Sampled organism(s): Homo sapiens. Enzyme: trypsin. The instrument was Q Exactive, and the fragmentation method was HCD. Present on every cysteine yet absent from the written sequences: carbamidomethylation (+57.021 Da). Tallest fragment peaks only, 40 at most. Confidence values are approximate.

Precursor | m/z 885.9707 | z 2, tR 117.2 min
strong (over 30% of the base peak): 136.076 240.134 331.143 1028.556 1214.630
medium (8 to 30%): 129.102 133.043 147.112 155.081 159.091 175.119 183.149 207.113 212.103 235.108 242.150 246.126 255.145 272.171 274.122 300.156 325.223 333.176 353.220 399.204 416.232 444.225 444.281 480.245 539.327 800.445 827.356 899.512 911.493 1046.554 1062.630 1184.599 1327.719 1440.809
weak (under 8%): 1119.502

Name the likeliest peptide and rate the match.
LGCLIWEVFNGPLPR (very strong)

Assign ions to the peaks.
| m/z | ion |
|---|---|
| 1214.63 | y10 |
| 331.14 | b3 |
| 1028.56 | y9 |
| 1327.72 | y11 |
| 133.04 | Imm-C(cam) |
| 899.51 | y8 |
| 800.45 | y7 |
| 175.12 | y1 |
| 416.23 | a4 |
| 539.33 | y5 |
| 272.17 | y2 |
| 159.09 | Imm-W |
| 444.23 | b4 |
| 255.15 | y2-NH3 |
| 246.13 | int CL-CO |
| 274.12 | int CL |
| 1440.81 | y12 |
| 155.08 | int GP |

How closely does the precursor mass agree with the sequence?
The error is -1.0 ppm, given a calculated m/z of 885.9716.

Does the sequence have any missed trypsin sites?
The peptide contains none.

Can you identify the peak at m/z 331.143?
Assignment for m/z 331.143: b3, i.e. the first 3 residues (LGC), charge 1+.

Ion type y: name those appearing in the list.
y1, y2, y5, y7, y8, y9, y10, y11 and y12.